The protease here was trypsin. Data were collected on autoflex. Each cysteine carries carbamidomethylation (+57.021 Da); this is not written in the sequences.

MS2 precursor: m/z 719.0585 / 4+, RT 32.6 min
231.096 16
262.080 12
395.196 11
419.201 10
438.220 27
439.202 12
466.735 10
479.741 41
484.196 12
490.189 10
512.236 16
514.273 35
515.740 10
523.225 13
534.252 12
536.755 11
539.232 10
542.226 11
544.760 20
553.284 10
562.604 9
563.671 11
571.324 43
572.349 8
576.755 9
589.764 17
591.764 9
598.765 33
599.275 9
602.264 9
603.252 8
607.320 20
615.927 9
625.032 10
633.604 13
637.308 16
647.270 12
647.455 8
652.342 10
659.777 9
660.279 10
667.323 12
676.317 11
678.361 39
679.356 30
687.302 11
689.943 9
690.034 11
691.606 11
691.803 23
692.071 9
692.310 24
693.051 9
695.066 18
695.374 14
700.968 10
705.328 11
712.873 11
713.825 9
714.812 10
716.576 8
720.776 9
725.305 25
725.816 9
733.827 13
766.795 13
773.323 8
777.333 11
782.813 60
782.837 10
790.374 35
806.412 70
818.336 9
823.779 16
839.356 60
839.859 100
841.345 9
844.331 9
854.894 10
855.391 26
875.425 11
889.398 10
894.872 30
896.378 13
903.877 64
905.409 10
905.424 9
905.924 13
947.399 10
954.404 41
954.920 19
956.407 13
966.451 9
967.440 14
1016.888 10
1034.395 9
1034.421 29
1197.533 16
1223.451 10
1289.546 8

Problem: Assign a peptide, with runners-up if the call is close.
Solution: AVIHGEAQCTELDMDDGRHS(+79.97)PPMVK
Confidence in the match: almost certain, 99%
Next best: none

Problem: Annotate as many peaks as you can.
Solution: 839.859 y14^2+ iso1, 806.412 b8, 903.877 y15^2+, 782.813 y13^2+, 839.356 y14^2+, 571.324 y5, 954.404 y16^2+, 678.361 b7, 790.374 y14-H3PO4^2+, 598.765 b11^2+, 894.872 y15-H2O^2+, 1034.421 y17^2+, 725.305 y12^2+, 544.760 y9^2+, 607.320 b6, 589.764 b11-H2O^2+, 231.096 internal TE, 733.827 y13-H3PO4^2+, 534.252 b10^2+, 395.196 b8-NH3^2+, 676.317 y12-H3PO4^2+, 905.409 y16-H3PO4^2+, 660.279 y11^2+ iso1, 553.284 y10-H3PO4^2+, 714.812 p-NH3^4+, 854.894 y15-H3PO4^2+, 966.451 b9, 659.777 y11^2+, 818.336 y21^3+, 689.943 y17^3+, 602.264 y10^2+

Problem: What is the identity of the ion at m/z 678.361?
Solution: The signal at m/z 678.361 is annotated b7: the first 7 residues (AVIHGEA), charge 1+.

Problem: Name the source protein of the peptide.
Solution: Phosphoribosyl pyrophosphate synthase-associated protein 1 (PRPSAP1, Q14558), residues 196 to 220.

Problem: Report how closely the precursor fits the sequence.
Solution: Calc. m/z 719.0659, error -10.2 ppm.